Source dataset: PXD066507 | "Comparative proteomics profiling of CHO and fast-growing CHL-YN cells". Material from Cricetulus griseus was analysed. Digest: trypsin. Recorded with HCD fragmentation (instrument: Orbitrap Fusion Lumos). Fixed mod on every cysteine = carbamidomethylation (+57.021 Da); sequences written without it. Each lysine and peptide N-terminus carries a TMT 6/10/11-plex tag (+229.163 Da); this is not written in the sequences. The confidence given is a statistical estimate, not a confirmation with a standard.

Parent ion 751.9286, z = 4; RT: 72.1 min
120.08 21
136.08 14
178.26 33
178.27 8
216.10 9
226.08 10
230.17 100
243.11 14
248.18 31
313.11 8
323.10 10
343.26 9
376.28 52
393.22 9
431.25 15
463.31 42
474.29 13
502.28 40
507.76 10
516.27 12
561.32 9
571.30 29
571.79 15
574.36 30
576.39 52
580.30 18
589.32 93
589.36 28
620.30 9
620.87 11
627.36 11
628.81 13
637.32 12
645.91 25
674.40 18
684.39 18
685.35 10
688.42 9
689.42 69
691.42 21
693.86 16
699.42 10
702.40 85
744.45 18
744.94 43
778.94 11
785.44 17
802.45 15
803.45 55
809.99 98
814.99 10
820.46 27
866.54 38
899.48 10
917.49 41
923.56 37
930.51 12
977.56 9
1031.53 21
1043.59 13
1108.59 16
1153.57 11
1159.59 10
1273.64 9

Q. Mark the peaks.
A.
mz,ion
376.28,y1 +K
463.31,y2 +S
576.39,y3 +L
691.42,y4 +D
820.46,y5 +E
589.36,y6++ +K
645.91,y7++ +L
689.42,y8++ +S
809.99,y10++ +IQ
866.54,y11++ +L
923.56,y12++ +N
431.25,b2 +SN
502.28,b3 +A
589.32,b4 +S
702.40,b5 +L
803.45,b6 +T
917.49,b7 +N
1031.53,b8 +N
1159.59,b9 +Q
1273.64,b10 +N
802.45,y5-H2O
744.45,y9-H2O++
744.94,y9-NH3++
571.30,b4-H2O
684.39,b5-H2O
785.44,b6-H2O
899.48,b7-H2O
474.29,a3
561.32,a4
674.40,a5
216.10,int TN
243.11,int NQ
230.17,tag ion

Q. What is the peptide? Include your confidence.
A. {"SNASLTNNQNLIQSLKEDLSK": 0.99}

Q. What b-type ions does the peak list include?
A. b2, b3, b4, b5, b6, b7, b8, b9 and b10.

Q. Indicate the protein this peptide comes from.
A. Nucleoprotein TPR (Tpr, A0A8C2MUJ2), residues 1455 to 1475; the same sequence is also encoded elsewhere (other genes: 1).